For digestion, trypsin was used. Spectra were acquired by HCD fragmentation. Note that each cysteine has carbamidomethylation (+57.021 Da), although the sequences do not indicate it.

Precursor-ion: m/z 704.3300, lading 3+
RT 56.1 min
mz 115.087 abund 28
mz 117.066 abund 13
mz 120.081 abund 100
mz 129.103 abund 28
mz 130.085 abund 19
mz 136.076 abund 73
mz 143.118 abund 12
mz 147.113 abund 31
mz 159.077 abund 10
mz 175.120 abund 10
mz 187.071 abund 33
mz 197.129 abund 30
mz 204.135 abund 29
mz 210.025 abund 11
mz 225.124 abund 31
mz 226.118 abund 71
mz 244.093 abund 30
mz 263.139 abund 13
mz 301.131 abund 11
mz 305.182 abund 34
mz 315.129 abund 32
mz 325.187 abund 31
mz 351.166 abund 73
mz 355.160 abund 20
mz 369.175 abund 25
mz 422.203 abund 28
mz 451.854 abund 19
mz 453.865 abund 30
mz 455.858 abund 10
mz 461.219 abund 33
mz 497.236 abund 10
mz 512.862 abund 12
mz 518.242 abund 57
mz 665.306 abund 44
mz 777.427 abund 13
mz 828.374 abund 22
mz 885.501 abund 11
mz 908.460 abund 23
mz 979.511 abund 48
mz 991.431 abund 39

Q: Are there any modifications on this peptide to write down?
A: Yes: cyclisation to pyroglutamate on the N-terminus.

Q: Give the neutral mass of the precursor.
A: Using (m/z − 1.00728) × 3, the mass is 2109.968 Da.

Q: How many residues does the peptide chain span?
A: Length: 20 residues.

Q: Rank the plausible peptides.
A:
- [Gln->pyro-Glu]-QLGSAGEGLPQVYYFGPCGK (90%)

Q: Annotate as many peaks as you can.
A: 147.113 y1, 204.135 y2, 461.219 y4, 518.242 y5, 665.306 y6, 828.374 y7, 991.431 y8, 225.124 b2, 369.175 b4, 497.236 b6, 129.103 y1-H2O, 130.085 y1-NH3, 351.166 b4-H2O, 422.203 b5-H2O, 197.129 a2, 159.077 internal SA, 187.071 internal GE, 226.118 internal PQ, 244.093 internal GEG, 263.139 internal VY, 315.129 internal AGEG, 325.187 internal PQV, 120.081 imm(F), 136.076 imm(Y)

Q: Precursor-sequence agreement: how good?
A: The theoretical m/z is 704.3349, which gives an error of -7.0 ppm.

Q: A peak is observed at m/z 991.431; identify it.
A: m/z 991.431 is identified as y8, representing the last 8 residues (YYFGPCGK), charge 1+.

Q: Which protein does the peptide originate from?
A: Casein kinase I isoform gamma-1 (CSNK1G1, Q9HCP0), residues 93 to 112.